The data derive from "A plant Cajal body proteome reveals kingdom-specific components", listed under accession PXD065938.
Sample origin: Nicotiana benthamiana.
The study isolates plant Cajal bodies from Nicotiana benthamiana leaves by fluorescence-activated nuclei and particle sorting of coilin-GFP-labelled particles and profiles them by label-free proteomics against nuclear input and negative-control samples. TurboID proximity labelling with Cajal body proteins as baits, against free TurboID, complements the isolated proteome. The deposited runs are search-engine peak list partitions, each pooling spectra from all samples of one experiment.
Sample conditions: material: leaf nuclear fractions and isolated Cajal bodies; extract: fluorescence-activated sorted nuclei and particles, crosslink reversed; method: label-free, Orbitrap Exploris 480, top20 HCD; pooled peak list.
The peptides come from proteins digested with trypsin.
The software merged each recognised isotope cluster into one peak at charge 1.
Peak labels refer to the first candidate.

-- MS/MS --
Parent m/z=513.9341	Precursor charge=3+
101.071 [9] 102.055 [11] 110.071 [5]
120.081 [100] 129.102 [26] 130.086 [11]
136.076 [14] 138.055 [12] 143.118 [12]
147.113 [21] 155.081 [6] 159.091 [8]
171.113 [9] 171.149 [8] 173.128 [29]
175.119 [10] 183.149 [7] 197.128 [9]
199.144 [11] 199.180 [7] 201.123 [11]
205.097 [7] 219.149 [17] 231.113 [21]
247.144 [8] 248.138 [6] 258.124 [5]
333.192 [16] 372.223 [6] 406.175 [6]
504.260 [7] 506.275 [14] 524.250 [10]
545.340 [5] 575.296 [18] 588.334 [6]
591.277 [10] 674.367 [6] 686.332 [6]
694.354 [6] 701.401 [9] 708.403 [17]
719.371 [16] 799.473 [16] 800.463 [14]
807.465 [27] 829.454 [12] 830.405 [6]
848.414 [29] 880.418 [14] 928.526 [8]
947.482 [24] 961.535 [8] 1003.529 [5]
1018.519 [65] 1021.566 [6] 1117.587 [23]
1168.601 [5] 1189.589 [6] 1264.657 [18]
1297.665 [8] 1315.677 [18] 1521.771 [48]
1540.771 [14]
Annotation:
101.071 → a1+
102.055 → imm. E
120.081 → imm. F
129.102 → y1-H2O+
130.086 → y1-NH3+
143.118 → internal VA-CO
147.113 → y1+
159.091 → imm. W
171.113 → internal VA
219.149 → internal FV-CO
247.144 → internal FV
248.138 → a2+
258.124 → b2-H2O+
333.192 → y2+
406.175 → b3-NH3+
504.260 → b4-H2O+
575.296 → b5-H2O+
591.277 → y4+
674.367 → b6-H2O+
719.371 → y5+
830.405 → y6-H2O+
848.414 → y6+
947.482 → y7+
1018.519 → y8+
1117.587 → y9+
1189.589 → b10-H2O+
1264.657 → y10+
Assignment: QFFVAVEKEEWK, probability 99%
Modified residues: none; Chemical formula: C74H106N16O20; Precursor mass error: +2.3 ppm; Matched intensity: 53%; Bond coverage: 9 of 11